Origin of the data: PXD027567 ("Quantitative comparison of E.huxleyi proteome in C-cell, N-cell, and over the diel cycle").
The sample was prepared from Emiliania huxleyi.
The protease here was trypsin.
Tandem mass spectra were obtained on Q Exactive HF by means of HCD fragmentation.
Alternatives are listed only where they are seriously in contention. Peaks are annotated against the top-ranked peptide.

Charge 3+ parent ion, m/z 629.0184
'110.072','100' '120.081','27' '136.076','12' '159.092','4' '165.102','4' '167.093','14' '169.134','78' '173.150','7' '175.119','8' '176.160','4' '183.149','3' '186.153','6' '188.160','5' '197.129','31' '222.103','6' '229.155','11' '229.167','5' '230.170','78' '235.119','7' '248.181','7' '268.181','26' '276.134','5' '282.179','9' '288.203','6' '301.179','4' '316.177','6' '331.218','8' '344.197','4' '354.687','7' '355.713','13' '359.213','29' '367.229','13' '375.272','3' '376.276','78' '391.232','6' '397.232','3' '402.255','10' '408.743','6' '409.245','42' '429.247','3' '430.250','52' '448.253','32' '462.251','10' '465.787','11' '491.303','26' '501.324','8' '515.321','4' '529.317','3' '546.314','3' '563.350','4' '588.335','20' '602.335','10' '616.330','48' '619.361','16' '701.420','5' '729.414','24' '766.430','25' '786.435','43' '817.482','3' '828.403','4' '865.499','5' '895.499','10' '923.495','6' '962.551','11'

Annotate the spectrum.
{"y1+ +K(+229.16)": 376.276, "y2+ +D": 491.303, "y3+ +Q": 619.361, "y4+ +F": 766.430, "y5+ +V": 865.499, "y6+ +P": 962.551, "b1+ +(+229.16)-E": 359.213, "b2+ +A": 430.250, "b3+ +W": 616.330, "b4+ +L": 729.414, "b5+ +G": 786.435, "b6+ +H": 923.495, "b6++": 462.251, "y3-NH3+": 602.335, "y3-H2O++": 301.179, "a1+": 331.218, "a2+": 402.255, "a3+": 588.335, "a4+": 701.420, "a6+": 895.499, "int(PV-CO)": 169.134, "int(PV)": 197.129, "int(HP)": 235.119, "int(FQ)": 276.134, "int(PVF)": 344.197, "imm(H)": 110.072, "imm(F)": 120.081, "imm(W)": 159.092, "whole tag": 230.170}

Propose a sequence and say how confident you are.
{"(+229.16)-EAWLGHPVFQDK(+229.16)": 0.99}

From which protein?
Photosystem II CP47 reaction center protein (psbB, Q4G3C5), residues 338 to 349.

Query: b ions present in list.
b1, b2, b3, b4, b5 and b6.

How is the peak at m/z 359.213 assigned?
The ion b1+ accounts for m/z 359.213: the first residue (E), charge 1+.